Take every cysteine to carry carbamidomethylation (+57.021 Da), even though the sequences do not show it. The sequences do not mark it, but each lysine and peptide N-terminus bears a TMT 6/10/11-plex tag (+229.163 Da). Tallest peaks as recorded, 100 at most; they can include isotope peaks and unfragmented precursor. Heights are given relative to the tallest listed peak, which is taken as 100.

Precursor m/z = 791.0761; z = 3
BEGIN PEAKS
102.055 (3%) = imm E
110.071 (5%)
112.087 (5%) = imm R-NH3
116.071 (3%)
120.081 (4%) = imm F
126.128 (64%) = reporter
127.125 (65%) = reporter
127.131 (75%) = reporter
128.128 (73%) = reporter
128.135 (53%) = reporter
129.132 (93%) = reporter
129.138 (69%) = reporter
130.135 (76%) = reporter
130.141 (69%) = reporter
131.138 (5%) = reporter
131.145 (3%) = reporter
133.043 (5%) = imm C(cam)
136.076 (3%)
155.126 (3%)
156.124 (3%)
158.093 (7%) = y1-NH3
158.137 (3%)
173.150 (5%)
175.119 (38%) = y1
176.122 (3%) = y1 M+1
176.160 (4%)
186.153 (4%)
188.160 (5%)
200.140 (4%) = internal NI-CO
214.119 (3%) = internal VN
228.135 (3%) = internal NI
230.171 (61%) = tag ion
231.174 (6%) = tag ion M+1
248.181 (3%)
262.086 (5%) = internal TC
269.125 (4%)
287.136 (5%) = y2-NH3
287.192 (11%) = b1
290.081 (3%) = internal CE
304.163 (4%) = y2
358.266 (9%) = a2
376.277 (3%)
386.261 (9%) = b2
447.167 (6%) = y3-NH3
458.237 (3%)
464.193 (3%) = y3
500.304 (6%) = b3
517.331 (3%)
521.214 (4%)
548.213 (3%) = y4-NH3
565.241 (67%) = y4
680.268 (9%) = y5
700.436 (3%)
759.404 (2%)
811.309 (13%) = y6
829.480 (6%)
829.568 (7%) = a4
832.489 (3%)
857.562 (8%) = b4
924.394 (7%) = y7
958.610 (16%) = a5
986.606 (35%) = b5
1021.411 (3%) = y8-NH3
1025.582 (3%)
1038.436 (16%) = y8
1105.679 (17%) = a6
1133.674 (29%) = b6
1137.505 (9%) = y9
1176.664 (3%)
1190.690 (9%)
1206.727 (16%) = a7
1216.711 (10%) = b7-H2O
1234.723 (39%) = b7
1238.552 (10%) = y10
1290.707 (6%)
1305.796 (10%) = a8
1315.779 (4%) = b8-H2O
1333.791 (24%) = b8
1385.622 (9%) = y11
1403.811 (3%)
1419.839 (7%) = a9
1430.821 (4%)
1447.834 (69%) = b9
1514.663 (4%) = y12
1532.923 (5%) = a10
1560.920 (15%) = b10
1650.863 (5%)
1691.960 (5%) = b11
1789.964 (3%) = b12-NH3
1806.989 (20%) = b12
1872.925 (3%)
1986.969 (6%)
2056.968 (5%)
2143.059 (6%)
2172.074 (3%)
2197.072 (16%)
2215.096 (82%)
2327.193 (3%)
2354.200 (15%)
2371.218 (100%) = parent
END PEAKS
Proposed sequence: GVNKEFTVNIMDTCER
P(correct): 99%
PTMs: only the fixed ones; Intensity explained: 85%; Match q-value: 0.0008; Species: Homo sapiens; Residues whose order the peaks leave open: none

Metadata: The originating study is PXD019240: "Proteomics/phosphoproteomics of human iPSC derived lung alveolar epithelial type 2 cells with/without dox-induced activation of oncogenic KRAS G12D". Sample origin: Homo sapiens. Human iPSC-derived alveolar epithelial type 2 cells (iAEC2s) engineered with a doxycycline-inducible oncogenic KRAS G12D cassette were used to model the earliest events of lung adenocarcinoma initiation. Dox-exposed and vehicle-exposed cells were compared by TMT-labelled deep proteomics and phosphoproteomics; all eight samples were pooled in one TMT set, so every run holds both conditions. Conditions of this sample: strain: iPSC line with NKX2-1 GFP and SFTPC tdTomato reporters; material: iPSC-derived alveolar epithelial type 2 cells; genotype: doxycycline-inducible KRAS G12D in AAVS1; extract: whole proteome; tmt mix: doxycycline vs vehicle. Protease: trypsin. Spectra were acquired on Q Exactive HF-X. These are deconvoluted peaks, so an ion of higher charge, the precursor included, can appear at its 1+ m/z.